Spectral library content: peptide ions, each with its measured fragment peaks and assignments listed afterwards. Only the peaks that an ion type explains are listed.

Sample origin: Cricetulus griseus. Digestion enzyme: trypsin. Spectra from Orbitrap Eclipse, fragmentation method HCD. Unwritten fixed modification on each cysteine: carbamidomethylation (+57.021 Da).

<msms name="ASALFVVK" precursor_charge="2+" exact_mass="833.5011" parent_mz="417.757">
<peaks>
<pt mz="120.080" intensity="93" label="imm. F"/>
<pt mz="129.102" intensity="84" label="y1-H2O"/>
<pt mz="130.086" intensity="24" label="y1-NH3"/>
<pt mz="131.081" intensity="100" label="a2"/>
<pt mz="147.113" intensity="73" label="y1"/>
<pt mz="159.076" intensity="66" label="b2"/>
<pt mz="212.102" intensity="25" label="b3-H2O"/>
<pt mz="246.182" intensity="23" label="y2"/>
<pt mz="345.251" intensity="28" label="y3"/>
<pt mz="492.316" intensity="65" label="y4"/>
<pt mz="605.392" intensity="62" label="y5"/>
<pt mz="676.436" intensity="74" label="y6"/>
<pt mz="763.468" intensity="49" label="y7"/>
</peaks>
</msms>
Est. probability: 0.99

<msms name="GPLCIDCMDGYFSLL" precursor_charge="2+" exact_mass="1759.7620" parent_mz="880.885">
<peaks>
<pt mz="155.081" intensity="23" label="b2"/>
<pt mz="173.128" intensity="78" label="internal SL-CO"/>
<pt mz="201.122" intensity="71" label="internal SL"/>
<pt mz="217.097" intensity="39" label="internal FS-H2O"/>
<pt mz="235.107" intensity="19" label="internal FS"/>
<pt mz="245.186" intensity="74" label="y2"/>
<pt mz="268.164" intensity="29" label="b3"/>
<pt mz="428.195" intensity="36" label="b4"/>
<pt mz="541.280" intensity="54" label="b5"/>
<pt mz="656.307" intensity="26" label="b6"/>
<pt mz="816.342" intensity="26" label="b7"/>
<pt mz="947.374" intensity="24" label="b8"/>
<pt mz="1062.399" intensity="36" label="b9"/>
<pt mz="1119.423" intensity="100" label="b10"/>
<pt mz="1264.477" intensity="31" label="b11-H2O"/>
<pt mz="1282.487" intensity="87" label="b11"/>
<pt mz="1498.579" intensity="34" label="b13-H2O"/>
</peaks>
</msms>
Est. probability: 0.98